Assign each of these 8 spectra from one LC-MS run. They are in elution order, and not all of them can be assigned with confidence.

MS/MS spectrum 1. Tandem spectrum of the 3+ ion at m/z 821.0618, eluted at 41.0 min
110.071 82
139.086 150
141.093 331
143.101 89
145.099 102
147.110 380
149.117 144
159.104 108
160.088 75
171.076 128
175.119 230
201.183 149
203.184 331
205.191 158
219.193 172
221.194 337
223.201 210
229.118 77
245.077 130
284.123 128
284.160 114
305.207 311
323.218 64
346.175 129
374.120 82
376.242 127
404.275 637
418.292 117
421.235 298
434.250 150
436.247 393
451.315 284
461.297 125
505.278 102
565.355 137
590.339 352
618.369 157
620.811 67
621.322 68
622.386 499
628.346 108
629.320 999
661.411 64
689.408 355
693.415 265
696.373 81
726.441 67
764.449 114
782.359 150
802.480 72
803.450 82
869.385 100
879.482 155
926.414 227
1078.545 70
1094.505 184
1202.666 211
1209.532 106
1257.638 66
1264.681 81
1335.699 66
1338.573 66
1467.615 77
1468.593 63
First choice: (+304.21)-MWC(+57.02)SGPADEELDAAGNK(+304.21) selected as M+2 (prob. 0.99)
Protein's organism: Penaeus vannamei
Assigned peaks:
110.071 82 unknown
139.086 150 unknown
141.093 331 unknown
143.101 89 unknown
145.099 102 unknown
147.110 380 unknown
149.117 144 unknown
159.104 108 unknown
160.088 75 unknown
171.076 128 unknown
175.119 230 unknown
201.183 149 unknown
203.184 331 unknown
205.191 158 unknown
219.193 172 unknown
221.194 337 unknown
223.201 210 unknown
229.118 77 unknown
245.077 130 unknown
284.123 128 int PAD
284.160 114 unknown
305.207 311 unknown
323.218 64 unknown
346.175 129 unknown
374.120 82 int DEE
376.242 127 unknown
404.275 637 unknown
418.292 117 unknown
421.235 298 unknown
434.250 150 unknown
436.247 393 b(1)
451.315 284 y(1)
461.297 125 unknown
505.278 102 unknown
565.355 137 y(2)
590.339 352 unknown
618.369 157 unknown
620.811 67 unknown
621.322 68 unknown
622.386 499 y(3)
628.346 108 unknown
629.320 999 unknown
661.411 64 unknown
689.408 355 unknown
693.415 265 y(4)
696.373 81 unknown
726.441 67 unknown
764.449 114 y(5)
782.359 150 b(3)
802.480 72 unknown
803.450 82 unknown
869.385 100 b(4)
879.482 155 y(6)
926.414 227 b(5)
1078.545 70 unknown
1094.505 184 b(7)
1202.666 211 unknown
1209.532 106 b(8)
1257.638 66 unknown
1264.681 81 unknown
1335.699 66 unknown
1338.573 66 b(9)
1467.615 77 b(10)
1468.593 63 unknown

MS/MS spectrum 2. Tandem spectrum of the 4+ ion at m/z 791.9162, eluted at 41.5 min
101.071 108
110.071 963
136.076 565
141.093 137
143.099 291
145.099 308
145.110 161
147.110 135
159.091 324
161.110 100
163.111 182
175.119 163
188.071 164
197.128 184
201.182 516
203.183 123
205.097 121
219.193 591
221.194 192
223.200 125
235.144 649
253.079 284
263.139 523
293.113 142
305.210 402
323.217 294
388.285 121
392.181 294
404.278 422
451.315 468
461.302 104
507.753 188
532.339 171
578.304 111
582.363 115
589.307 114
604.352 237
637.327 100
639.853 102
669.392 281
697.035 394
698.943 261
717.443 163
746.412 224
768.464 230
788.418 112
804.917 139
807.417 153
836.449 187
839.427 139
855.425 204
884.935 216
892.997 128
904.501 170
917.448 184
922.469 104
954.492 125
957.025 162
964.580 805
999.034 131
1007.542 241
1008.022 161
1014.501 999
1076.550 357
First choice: (+304.21)-VQVDNTDTRPIQLQTHPNVDRDLW (prob. 0.90)
Protein's organism: Penaeus vannamei
Assigned peaks:
101.071 108 imm(Q)
110.071 963 imm(H)
136.076 565 unknown
141.093 137 unknown
143.099 291 unknown
145.099 308 unknown
145.110 161 unknown
147.110 135 unknown
159.091 324 imm(W)
161.110 100 unknown
163.111 182 unknown
175.119 163 unknown
188.071 164 unknown
197.128 184 unknown
201.182 516 unknown
203.183 123 unknown
205.097 121 y(1)
219.193 591 unknown
221.194 192 unknown
223.200 125 unknown
235.144 649 unknown
253.079 284 unknown
263.139 523 unknown
293.113 142 unknown
305.210 402 tag ion
323.217 294 unknown
388.285 121 unknown
392.181 294 unknown
404.278 422 b(1)
451.315 468 unknown
461.302 104 unknown
507.753 188 y(8)++
532.339 171 b(2)
578.304 111 unknown
582.363 115 unknown
589.307 114 y(4)
604.352 237 unknown
637.327 100 unknown
639.853 102 unknown
669.392 281 unknown
697.035 394 y(17)+++
698.943 261 unknown
717.443 163 unknown
746.412 224 unknown
768.464 230 unknown
788.418 112 unknown
804.917 139 unknown
807.417 153 unknown
836.449 187 b(12)++
839.427 139 unknown
855.425 204 unknown
884.935 216 unknown
892.997 128 b(13)++
904.501 170 unknown
917.448 184 y(7)
922.469 104 unknown
954.492 125 unknown
957.025 162 b(14)++
964.580 805 unknown
999.034 131 b(15)-NH3++
1007.542 241 b(15)++
1008.022 161 unknown
1014.501 999 y(8)
1076.550 357 b(7)

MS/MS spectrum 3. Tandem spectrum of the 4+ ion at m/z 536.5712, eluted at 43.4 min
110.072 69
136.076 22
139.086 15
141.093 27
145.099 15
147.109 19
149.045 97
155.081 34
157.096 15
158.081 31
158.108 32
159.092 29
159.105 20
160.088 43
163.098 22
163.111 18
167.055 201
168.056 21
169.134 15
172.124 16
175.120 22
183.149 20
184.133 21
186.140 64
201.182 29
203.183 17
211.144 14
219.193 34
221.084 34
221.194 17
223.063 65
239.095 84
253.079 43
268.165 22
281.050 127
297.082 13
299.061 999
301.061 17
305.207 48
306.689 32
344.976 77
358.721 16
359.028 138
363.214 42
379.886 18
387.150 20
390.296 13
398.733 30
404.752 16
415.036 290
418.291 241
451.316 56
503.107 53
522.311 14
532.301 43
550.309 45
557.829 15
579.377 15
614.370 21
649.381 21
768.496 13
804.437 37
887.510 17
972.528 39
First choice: (+304.21)-SASVPGILALDVHQK(+304.21) (prob. 0.90)
Protein's organism: Penaeus vannamei
Assigned peaks:
110.072 69 imm(H)
136.076 22 unknown
139.086 15 unknown
141.093 27 unknown
145.099 15 unknown
147.109 19 unknown
149.045 97 unknown
155.081 34 unknown
157.096 15 unknown
158.081 31 unknown
158.108 32 unknown
159.092 29 unknown
159.105 20 unknown
160.088 43 unknown
163.098 22 unknown
163.111 18 unknown
167.055 201 unknown
168.056 21 unknown
169.134 15 unknown
172.124 16 unknown
175.120 22 unknown
183.149 20 unknown
184.133 21 unknown
186.140 64 unknown
201.182 29 unknown
203.183 17 unknown
211.144 14 unknown
219.193 34 unknown
221.084 34 unknown
221.194 17 unknown
223.063 65 unknown
239.095 84 unknown
253.079 43 unknown
268.165 22 unknown
281.050 127 unknown
297.082 13 unknown
299.061 999 unknown
301.061 17 unknown
305.207 48 unknown
306.689 32 unknown
344.976 77 unknown
358.721 16 y(3)++
359.028 138 unknown
363.214 42 unknown
379.886 18 unknown
387.150 20 unknown
390.296 13 unknown
398.733 30 unknown
404.752 16 unknown
415.036 290 unknown
418.291 241 unknown
451.316 56 y(1)
503.107 53 unknown
522.311 14 y(6)++
532.301 43 b(3)-H2O
550.309 45 b(3)
557.829 15 y(7)++
579.377 15 y(2)
614.370 21 y(8)++
649.381 21 b(4)
768.496 13 unknown
804.437 37 unknown
887.510 17 unknown
972.528 39 unknown

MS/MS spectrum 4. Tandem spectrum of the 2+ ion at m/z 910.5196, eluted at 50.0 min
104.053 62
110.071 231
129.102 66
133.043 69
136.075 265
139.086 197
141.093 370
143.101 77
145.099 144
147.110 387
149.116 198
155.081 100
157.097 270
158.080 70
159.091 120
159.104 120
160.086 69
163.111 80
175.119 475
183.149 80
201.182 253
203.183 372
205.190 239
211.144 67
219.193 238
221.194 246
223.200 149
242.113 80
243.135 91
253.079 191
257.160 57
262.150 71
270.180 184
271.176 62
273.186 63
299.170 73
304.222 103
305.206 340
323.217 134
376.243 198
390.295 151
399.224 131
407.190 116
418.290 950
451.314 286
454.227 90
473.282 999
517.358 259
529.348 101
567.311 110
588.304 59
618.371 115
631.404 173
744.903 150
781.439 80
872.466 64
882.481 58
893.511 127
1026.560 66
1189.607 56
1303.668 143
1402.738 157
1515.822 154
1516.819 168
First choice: (+304.21)-LVNYDPILDGAAVR (prob. 0.99)
Assigned peaks:
104.053 62 unknown
110.071 231 unknown
129.102 66 unknown
133.043 69 unknown
136.075 265 imm(Y)
139.086 197 unknown
141.093 370 unknown
143.101 77 unknown
145.099 144 unknown
147.110 387 unknown
149.116 198 unknown
155.081 100 unknown
157.097 270 unknown
158.080 70 unknown
159.091 120 unknown
159.104 120 unknown
160.086 69 unknown
163.111 80 unknown
175.119 475 y(1)
183.149 80 unknown
201.182 253 unknown
203.183 372 unknown
205.190 239 unknown
211.144 67 unknown
219.193 238 unknown
221.194 246 unknown
223.200 149 unknown
242.113 80 unknown
243.135 91 unknown
253.079 191 unknown
257.160 57 y(2)-NH3
262.150 71 unknown
270.180 184 unknown
271.176 62 unknown
273.186 63 unknown
299.170 73 int GAAV
304.222 103 unknown
305.206 340 unknown
323.217 134 unknown
376.243 198 unknown
390.295 151 a(1)
399.224 131 y(8)-NH3++
407.190 116 unknown
418.290 950 b(1)
451.314 286 unknown
454.227 90 unknown
473.282 999 y(5)
517.358 259 b(2)
529.348 101 unknown
567.311 110 int PILDGA
588.304 59 y(6)
618.371 115 unknown
631.404 173 b(3)
744.903 150 unknown
781.439 80 unknown
872.466 64 unknown
882.481 58 unknown
893.511 127 y(9)-H2O
1026.560 66 y(10)
1189.607 56 y(11)
1303.668 143 y(12)
1402.738 157 y(13)
1515.822 154 unknown
1516.819 168 unknown

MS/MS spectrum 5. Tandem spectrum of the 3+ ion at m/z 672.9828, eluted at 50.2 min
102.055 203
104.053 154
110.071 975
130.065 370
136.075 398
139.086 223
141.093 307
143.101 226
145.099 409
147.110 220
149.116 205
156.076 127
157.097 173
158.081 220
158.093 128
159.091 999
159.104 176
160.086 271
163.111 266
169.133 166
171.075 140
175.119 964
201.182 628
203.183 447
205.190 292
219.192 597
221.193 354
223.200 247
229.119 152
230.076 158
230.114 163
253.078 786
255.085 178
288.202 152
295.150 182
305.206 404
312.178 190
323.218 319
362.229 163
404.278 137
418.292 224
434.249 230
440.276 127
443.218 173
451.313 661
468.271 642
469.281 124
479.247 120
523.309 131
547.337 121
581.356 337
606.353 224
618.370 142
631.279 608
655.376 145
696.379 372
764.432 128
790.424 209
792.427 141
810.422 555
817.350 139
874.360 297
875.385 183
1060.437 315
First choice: (+304.21)-YLN(+0.98)NFGEGWGMMHR (prob. 0.98)
Protein's organism: Penaeus vannamei
Assigned peaks:
102.055 203 imm(E)
104.053 154 imm(M)
110.071 975 imm(H)
130.065 370 unknown
136.075 398 imm(Y)
139.086 223 unknown
141.093 307 unknown
143.101 226 unknown
145.099 409 unknown
147.110 220 unknown
149.116 205 unknown
156.076 127 unknown
157.097 173 unknown
158.081 220 unknown
158.093 128 y(1)-NH3
159.091 999 imm(W)
159.104 176 unknown
160.086 271 unknown
163.111 266 unknown
169.133 166 unknown
171.075 140 unknown
175.119 964 y(1)
201.182 628 unknown
203.183 447 unknown
205.190 292 unknown
219.192 597 unknown
221.193 354 unknown
223.200 247 unknown
229.119 152 unknown
230.076 158 unknown
230.114 163 unknown
253.078 786 unknown
255.085 178 unknown
288.202 152 unknown
295.150 182 y(2)-NH3
305.206 404 unknown
312.178 190 y(2)
323.218 319 unknown
362.229 163 unknown
404.278 137 unknown
418.292 224 unknown
434.249 230 unknown
440.276 127 a(1)
443.218 173 y(3)
451.313 661 unknown
468.271 642 b(1)
469.281 124 unknown
479.247 120 unknown
523.309 131 unknown
547.337 121 unknown
581.356 337 b(2)
606.353 224 unknown
618.370 142 unknown
631.279 608 y(5)
655.376 145 unknown
696.379 372 b(3)
764.432 128 unknown
790.424 209 unknown
792.427 141 b(4)-H2O
810.422 555 b(4)
817.350 139 y(6)
874.360 297 y(7)
875.385 183 unknown
1060.437 315 y(9)

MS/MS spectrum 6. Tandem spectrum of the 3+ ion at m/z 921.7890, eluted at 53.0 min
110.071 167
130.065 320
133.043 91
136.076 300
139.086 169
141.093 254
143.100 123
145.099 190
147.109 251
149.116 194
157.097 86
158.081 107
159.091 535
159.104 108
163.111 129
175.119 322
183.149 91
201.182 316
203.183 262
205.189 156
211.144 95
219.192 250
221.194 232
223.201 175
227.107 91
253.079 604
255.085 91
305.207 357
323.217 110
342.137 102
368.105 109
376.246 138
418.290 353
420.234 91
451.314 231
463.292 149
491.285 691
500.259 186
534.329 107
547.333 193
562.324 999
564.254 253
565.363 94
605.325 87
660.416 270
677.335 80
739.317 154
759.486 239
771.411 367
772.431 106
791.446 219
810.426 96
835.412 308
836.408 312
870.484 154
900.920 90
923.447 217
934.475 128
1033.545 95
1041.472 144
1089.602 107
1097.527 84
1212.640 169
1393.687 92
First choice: (+304.21)-LEIVTNDSGC(+57.02)WSYVGTIGGM(+15.99)QR (prob. 0.99)
Protein's organism: Penaeus vannamei
Assigned peaks:
110.071 167 unknown
130.065 320 unknown
133.043 91 imm(C(cam))
136.076 300 imm(Y)
139.086 169 unknown
141.093 254 unknown
143.100 123 unknown
145.099 190 unknown
147.109 251 unknown
149.116 194 unknown
157.097 86 unknown
158.081 107 unknown
159.091 535 imm(W)
159.104 108 unknown
163.111 129 unknown
175.119 322 y(1)
183.149 91 unknown
201.182 316 unknown
203.183 262 unknown
205.189 156 unknown
211.144 95 unknown
219.192 250 unknown
221.194 232 unknown
223.201 175 unknown
227.107 91 unknown
253.079 604 unknown
255.085 91 unknown
305.207 357 unknown
323.217 110 unknown
342.137 102 unknown
368.105 109 unknown
376.246 138 unknown
418.290 353 b(1)
420.234 91 unknown
451.314 231 unknown
463.292 149 unknown
491.285 691 unknown
500.259 186 unknown
534.329 107 unknown
547.333 193 b(2)
562.324 999 unknown
564.254 253 y(5)
565.363 94 unknown
605.325 87 unknown
660.416 270 b(3)
677.335 80 y(6)
739.317 154 unknown
759.486 239 b(4)
771.411 367 unknown
772.431 106 unknown
791.446 219 unknown
810.426 96 unknown
835.412 308 y(8)
836.408 312 unknown
870.484 154 unknown
900.920 90 unknown
923.447 217 unknown
934.475 128 y(9)
1033.545 95 unknown
1041.472 144 unknown
1089.602 107 b(7)
1097.527 84 y(10)
1212.640 169 unknown
1393.687 92 b(10)

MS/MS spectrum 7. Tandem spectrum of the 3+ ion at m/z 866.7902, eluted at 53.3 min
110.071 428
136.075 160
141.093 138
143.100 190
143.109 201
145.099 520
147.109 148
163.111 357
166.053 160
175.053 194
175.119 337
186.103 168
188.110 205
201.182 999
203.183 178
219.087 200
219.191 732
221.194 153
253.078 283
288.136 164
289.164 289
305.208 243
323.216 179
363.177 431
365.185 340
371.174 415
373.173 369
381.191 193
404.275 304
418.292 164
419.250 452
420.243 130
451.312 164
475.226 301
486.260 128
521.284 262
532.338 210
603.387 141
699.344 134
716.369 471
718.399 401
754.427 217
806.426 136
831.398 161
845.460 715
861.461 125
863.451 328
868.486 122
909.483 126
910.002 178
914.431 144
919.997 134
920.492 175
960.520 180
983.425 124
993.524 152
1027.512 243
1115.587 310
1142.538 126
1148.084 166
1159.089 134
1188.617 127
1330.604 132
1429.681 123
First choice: unidentified

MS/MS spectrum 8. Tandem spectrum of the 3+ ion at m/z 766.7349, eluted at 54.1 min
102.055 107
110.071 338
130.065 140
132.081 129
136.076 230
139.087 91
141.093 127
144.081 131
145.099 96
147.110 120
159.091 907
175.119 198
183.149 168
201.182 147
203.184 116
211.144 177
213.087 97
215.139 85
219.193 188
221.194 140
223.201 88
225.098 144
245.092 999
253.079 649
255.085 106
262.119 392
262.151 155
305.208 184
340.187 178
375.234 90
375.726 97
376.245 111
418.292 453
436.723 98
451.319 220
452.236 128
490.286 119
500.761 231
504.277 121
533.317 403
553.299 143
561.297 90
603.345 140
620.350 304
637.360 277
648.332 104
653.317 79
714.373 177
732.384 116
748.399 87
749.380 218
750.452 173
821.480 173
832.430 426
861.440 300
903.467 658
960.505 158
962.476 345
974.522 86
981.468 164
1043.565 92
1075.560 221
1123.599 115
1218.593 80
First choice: (+304.21)-IDSPDAPLEGTIISHSVWG (prob. 0.85); or something else (prob. 0.15)
Assigned peaks:
102.055 107 imm(E)
110.071 338 imm(H)
130.065 140 unknown
132.081 129 unknown
136.076 230 unknown
139.087 91 unknown
141.093 127 unknown
144.081 131 unknown
145.099 96 unknown
147.110 120 unknown
159.091 907 imm(W)
175.119 198 unknown
183.149 168 unknown
201.182 147 unknown
203.184 116 unknown
211.144 177 unknown
213.087 97 unknown
215.139 85 unknown
219.193 188 unknown
221.194 140 unknown
223.201 88 unknown
225.098 144 unknown
245.092 999 unknown
253.079 649 unknown
255.085 106 unknown
262.119 392 y(2)
262.151 155 unknown
305.208 184 tag ion
340.187 178 int PLE
375.234 90 unknown
375.726 97 unknown
376.245 111 unknown
418.292 453 b(1)
436.723 98 unknown
451.319 220 unknown
452.236 128 unknown
490.286 119 unknown
500.761 231 unknown
504.277 121 unknown
533.317 403 b(2)
553.299 143 unknown
561.297 90 unknown
603.345 140 unknown
620.350 304 b(3)
637.360 277 unknown
648.332 104 unknown
653.317 79 unknown
714.373 177 unknown
732.384 116 unknown
748.399 87 unknown
749.380 218 unknown
750.452 173 unknown
821.480 173 unknown
832.430 426 b(5)
861.440 300 unknown
903.467 658 b(6)
960.505 158 b(16)-H2O++
962.476 345 unknown
974.522 86 unknown
981.468 164 unknown
1043.565 92 unknown
1075.560 221 unknown
1123.599 115 unknown
1218.593 80 unknown

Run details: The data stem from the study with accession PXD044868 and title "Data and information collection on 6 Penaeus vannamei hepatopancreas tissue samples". Taxon: Penaeus vannamei. The sample: material: hepatopancreas; treatment: white spot syndrome virus infection; time: 12 h post infection. Protease used: trypsin. These spectra were measured on Q Exactive HF.